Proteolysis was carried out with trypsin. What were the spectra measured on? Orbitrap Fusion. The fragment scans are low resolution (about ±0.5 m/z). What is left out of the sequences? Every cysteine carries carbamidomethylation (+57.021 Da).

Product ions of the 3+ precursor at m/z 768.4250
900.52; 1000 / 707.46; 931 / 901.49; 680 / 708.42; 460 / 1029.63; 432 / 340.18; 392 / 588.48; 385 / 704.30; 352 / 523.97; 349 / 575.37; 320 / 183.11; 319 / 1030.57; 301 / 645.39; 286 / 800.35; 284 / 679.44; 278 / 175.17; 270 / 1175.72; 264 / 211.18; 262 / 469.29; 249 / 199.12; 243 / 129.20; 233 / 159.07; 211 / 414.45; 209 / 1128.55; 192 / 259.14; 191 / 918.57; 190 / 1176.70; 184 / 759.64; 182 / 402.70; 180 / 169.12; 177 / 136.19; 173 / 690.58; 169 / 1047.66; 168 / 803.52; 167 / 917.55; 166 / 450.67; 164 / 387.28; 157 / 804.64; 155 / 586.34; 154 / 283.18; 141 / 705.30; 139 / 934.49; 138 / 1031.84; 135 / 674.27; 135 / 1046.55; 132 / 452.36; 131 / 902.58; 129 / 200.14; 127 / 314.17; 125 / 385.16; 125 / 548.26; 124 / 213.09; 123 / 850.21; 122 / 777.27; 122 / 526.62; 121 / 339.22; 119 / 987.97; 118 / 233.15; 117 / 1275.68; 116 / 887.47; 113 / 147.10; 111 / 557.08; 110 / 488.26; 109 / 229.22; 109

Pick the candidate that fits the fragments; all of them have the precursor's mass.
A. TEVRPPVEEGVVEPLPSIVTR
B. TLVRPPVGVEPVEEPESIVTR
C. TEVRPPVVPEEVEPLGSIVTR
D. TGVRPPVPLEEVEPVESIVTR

(D)
Ion types: b and y; matched: 6 for A, 7 for B, 4 for C and 20 for D.

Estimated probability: 0.99
Peak labels: 175.17 [y1+] | 488.26 [y4+] | 575.37 [y5+] | 704.30 [y6+] | 803.52 [y7+] | 900.52 [y8+] | 1029.63 [y9+] | 1128.55 [y10+] | 159.07 [b2+] | 707.46 [b7+] | 917.55 [b9+] | 1046.55 [b10+] | 523.97 [b10++] | 1175.72 [b11+] | 588.48 [b11++] | 800.35 [b15++] | 259.14 [y2-NH3+] | 679.44 [a7+] | 402.70 [b8++ or y7++] | 705.30 [y6+ isotope] | 708.42 [b7+ isotope] | 901.49 [y8+ isotope] | 1030.57 [y9+ isotope] | 1176.70 [b11+ isotope]